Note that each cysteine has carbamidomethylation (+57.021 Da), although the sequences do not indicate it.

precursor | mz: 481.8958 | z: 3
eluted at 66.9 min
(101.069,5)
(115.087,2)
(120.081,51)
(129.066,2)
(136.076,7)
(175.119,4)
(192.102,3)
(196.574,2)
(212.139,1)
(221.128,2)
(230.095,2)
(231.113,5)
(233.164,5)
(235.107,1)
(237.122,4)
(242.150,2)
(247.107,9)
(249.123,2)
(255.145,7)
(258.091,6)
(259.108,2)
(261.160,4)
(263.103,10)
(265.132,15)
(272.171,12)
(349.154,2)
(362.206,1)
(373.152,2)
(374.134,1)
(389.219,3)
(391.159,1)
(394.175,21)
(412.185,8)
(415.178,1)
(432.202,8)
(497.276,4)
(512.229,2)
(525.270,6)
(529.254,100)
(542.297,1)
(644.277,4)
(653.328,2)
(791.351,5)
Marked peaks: 175.12 y1 | 272.17 y2 | 432.20 y3 | 529.25 y4 | 265.13 y4++ | 644.28 y5 | 791.35 y6 | 412.19 b3 | 525.27 b4 | 653.33 b5 | 255.15 y2-NH3 | 415.18 y3-NH3 | 512.23 y4-NH3 | 247.11 b2-H2O | 394.18 b3-H2O | 237.12 a2 | 497.28 a4 | 221.13 internal TF-CO | 230.10 internal PC-CO | 231.11 internal TF-H2O | 233.16 internal FL-CO | 235.11 internal FD-CO | 242.15 internal LQ | 249.12 internal TF | 258.09 internal PC | 261.16 internal FL | 263.10 internal FD | 362.21 internal TFL | 389.22 internal FLQ | 391.16 internal QFD | 120.08 imm(F) | 136.08 imm(Y)
Candidate peptides:
  YTFLQFDPCPR - almost certain
Chemical formula: C67H94N16O18S; Calculated mass: 1442.6653 Da; Cleavages seen: 8 of 10; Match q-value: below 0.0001; Protein: Serine/threonine-protein phosphatase (SMACR_04756, A0A8S9A0V7); Protein positions: 302-312; Protein's organism: Sordaria macrospora; Measured neutral mass: 1442.666 Da; Residues the ladder does not order: Y1-F3

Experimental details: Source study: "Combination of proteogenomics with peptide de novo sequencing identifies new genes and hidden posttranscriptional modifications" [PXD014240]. The material is from Sordaria macrospora. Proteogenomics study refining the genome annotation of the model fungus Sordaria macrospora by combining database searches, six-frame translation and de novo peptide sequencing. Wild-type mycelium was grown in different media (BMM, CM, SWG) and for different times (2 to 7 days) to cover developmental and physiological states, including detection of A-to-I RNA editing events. The sample: strain: R19027 (wild type); genotype: wild type; genome: PRJNA391581; material: mycelium; time: 7 days; medium: BMM liquid medium; method: trypsin digestion, pH 8. Digestion was done with trypsin.